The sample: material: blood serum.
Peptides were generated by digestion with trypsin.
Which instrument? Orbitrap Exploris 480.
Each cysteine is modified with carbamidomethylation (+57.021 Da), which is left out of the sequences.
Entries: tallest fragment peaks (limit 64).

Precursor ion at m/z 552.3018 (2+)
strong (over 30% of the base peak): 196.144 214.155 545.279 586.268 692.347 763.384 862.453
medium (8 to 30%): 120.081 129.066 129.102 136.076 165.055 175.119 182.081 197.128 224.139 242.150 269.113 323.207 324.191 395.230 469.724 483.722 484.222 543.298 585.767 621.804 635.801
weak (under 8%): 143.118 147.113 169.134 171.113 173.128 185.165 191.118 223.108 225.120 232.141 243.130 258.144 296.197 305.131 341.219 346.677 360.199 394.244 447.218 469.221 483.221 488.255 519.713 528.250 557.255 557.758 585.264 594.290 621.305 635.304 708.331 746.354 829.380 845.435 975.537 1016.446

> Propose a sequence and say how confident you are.
QIVAFGQQGR - 0.99

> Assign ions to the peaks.
  120.081 Imm-F
  143.118 internal VA-28
  171.113 internal VA
  175.119 y1
  214.155 a2
  224.139 b2-18
  225.120 b2-17
  232.141 y2
  242.150 b2
  323.207 b3-18
  324.191 b3-17
  341.219 b3
  346.677 y6(2+)
  360.199 y3
  394.244 b4-18
  395.230 b4-17
  488.255 y4
  528.250 y5-17
  543.298 prec-18(2+)
  545.279 y5
  692.347 y6
  746.354 y7-17
  763.384 y7
  862.453 y8
  975.537 y9

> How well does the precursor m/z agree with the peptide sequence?
Taking 552.3014 as the calculated m/z, the error equals +0.6 ppm.

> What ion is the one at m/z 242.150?
The ion at m/z 242.150 is b2, corresponding to the first 2 residues (QI), charge 1+.

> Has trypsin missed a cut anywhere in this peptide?
Missed sites: 0.

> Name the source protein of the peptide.
Complement C4B (Chido/Rodgers blood group) (LOC127366977, A0A8C4ES51), residues 1078 to 1087.